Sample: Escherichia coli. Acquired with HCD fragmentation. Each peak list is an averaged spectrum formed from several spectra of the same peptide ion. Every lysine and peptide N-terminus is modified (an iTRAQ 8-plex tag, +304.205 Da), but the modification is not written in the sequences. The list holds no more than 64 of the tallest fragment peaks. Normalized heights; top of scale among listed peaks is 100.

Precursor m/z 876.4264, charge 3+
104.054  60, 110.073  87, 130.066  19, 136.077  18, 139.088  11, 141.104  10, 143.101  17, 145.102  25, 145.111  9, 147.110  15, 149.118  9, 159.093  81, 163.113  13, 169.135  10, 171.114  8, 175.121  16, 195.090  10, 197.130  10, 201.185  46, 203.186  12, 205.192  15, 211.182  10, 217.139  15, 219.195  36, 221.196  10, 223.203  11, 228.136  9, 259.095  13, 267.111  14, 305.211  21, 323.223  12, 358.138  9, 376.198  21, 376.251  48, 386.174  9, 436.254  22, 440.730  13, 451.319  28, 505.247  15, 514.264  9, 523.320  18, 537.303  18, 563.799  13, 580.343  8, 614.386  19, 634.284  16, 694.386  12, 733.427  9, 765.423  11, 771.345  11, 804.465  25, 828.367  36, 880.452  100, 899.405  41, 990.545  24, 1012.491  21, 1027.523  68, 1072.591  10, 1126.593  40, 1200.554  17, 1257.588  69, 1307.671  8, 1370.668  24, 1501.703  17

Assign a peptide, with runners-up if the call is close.
AFGGGADFVMLGGMLAGHEESGGR [very strong]

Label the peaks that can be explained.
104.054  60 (immonium M), 110.073  87 (immonium H), 130.066  19 (none), 136.077  18 (none), 139.088  11 (none), 141.104  10 (none), 143.101  17 (none), 145.102  25 (none), 145.111  9 (none), 147.110  15 (none), 149.118  9 (none), 159.093  81 (none), 163.113  13 (none), 169.135  10 (none), 171.114  8 (LG internal), 175.121  16 (y1), 195.090  10 (GH internal), 197.130  10 (none), 201.185  46 (none), 203.186  12 (none), 205.192  15 (none), 211.182  10 (none), 217.139  15 (none), 219.195  36 (none), 221.196  10 (none), 223.203  11 (none), 228.136  9 (LGG internal), 259.095  13 (EE internal), 267.111  14 (HE internal), 305.211  21 (intact tag), 323.223  12 (none), 358.138  9 (none), 376.198  21 (y4), 376.251  48 (b1), 386.174  9 (y7++), 436.254  22 (none), 440.730  13 (none), 451.319  28 (none), 505.247  15 (y5), 514.264  9 (none), 523.320  18 (b2), 537.303  18 (none), 563.799  13 (none), 580.343  8 (b3), 614.386  19 (none), 634.284  16 (y6), 694.386  12 (b5), 733.427  9 (none), 765.423  11 (b6), 771.345  11 (y7), 804.465  25 (none), 828.367  36 (y8), 880.452  100 (b7), 899.405  41 (y9), 990.545  24 (none), 1012.491  21 (y10), 1027.523  68 (b8), 1072.591  10 (none), 1126.593  40 (b9), 1200.554  17 (y12), 1257.588  69 (none), 1307.671  8 (none), 1370.668  24 (none), 1501.703  17 (y15)

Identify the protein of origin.
GMP reductase (guaC, P60560), residues 231 to 254.

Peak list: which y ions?
y1, y4, y5, y6, y7, y8, y9, y10, y12 and y15.